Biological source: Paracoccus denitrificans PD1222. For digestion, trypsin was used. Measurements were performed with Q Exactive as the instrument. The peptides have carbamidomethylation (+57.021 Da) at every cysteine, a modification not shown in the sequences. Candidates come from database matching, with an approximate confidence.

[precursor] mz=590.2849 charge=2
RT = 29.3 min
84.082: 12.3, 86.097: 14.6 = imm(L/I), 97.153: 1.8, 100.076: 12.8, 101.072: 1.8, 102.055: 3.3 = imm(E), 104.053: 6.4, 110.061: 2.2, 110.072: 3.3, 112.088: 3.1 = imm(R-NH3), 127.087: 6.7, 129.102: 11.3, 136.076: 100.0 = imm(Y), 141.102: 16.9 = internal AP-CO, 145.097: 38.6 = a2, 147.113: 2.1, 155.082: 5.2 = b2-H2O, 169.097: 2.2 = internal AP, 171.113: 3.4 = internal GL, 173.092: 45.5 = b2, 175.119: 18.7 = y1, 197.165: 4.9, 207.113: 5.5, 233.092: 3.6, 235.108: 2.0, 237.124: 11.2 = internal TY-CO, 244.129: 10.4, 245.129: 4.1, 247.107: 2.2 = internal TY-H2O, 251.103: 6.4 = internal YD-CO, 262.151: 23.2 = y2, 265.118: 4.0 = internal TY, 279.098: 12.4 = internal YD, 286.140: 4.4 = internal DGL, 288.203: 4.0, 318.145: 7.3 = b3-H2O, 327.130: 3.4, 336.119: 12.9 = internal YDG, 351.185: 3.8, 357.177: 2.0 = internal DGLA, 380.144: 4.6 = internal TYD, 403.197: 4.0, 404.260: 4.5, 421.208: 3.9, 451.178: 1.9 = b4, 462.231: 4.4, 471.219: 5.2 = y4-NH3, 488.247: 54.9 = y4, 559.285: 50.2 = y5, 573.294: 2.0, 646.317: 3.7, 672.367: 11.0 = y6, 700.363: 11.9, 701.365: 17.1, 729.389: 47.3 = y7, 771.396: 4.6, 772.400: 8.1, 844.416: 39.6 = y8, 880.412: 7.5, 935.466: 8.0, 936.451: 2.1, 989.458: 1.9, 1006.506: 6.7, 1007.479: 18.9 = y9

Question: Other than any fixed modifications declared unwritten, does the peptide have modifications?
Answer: No reportable modification.

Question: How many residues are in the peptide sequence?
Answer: 11 residues long.

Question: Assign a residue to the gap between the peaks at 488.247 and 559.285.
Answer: Difference 71.038, in line with alanine (A) (residue mass 71.037).

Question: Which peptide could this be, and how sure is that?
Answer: ATYDGLAPESR, 0.99

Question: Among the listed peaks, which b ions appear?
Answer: b2 and b4.

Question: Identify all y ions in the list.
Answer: y1, y2, y4, y5, y6, y7, y8 and y9.

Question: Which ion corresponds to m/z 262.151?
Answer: m/z 262.151: y2, the last 2 residues (SR), charge 1+.